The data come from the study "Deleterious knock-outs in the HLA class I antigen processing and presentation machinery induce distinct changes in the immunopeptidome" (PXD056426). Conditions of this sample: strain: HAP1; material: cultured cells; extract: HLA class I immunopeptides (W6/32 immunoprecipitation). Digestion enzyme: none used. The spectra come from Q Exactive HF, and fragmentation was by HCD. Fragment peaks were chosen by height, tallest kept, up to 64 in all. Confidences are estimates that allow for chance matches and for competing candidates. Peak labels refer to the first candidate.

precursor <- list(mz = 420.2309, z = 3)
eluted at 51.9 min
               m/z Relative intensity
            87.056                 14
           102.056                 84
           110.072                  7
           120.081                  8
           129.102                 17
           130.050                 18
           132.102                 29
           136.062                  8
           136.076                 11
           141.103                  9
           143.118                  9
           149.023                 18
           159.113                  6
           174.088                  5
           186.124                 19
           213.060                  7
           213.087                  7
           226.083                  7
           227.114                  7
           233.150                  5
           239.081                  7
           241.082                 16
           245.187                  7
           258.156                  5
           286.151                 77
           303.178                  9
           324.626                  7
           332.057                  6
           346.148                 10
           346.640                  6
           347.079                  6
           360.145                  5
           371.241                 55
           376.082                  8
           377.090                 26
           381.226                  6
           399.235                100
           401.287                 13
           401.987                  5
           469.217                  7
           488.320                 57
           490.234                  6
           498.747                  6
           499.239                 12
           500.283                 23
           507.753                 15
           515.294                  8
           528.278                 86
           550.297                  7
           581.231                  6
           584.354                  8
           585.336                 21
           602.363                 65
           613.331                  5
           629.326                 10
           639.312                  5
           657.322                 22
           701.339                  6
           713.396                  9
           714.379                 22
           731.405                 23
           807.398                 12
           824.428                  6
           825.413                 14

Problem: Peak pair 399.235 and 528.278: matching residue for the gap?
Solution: They sit 129.043 apart, and that matches glutamate (E) (residue mass 129.043).

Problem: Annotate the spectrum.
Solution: [(87.056, "imm(N)"), (102.056, "imm(E)"), (132.102, "y1"), (245.187, "y2"), (258.156, "a2"), (286.151, "b2"), (371.241, "a3"), (381.226, "b3-H2O"), (399.235, "b3"), (401.287, "y3"), (488.320, "y4"), (498.747, "b8-H2O++"), (499.239, "b8-NH3++"), (500.283, "a4"), (507.753, "b8++"), (528.278, "b4"), (584.354, "y5-H2O"), (585.336, "y5-NH3"), (602.363, "y5"), (629.326, "a5"), (639.312, "b5-H2O"), (657.322, "b5"), (713.396, "y6-H2O"), (714.379, "y6-NH3"), (731.405, "y6")]

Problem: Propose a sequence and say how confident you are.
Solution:
1) REIEENSRLL: very high, 99%

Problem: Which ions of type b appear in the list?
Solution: b2, b3, b4, b5 and b8.

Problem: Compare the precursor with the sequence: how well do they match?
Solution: Error +2.5 ppm vs. calculated m/z 420.2298.

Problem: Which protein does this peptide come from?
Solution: Pyridoxal-dependent decarboxylase domain-containing protein 1 (PDXDC1, Q6P996), residues 597 to 606.

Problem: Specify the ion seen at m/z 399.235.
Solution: m/z 399.235 represents b3, namely the first 3 residues (REI), charge 1+.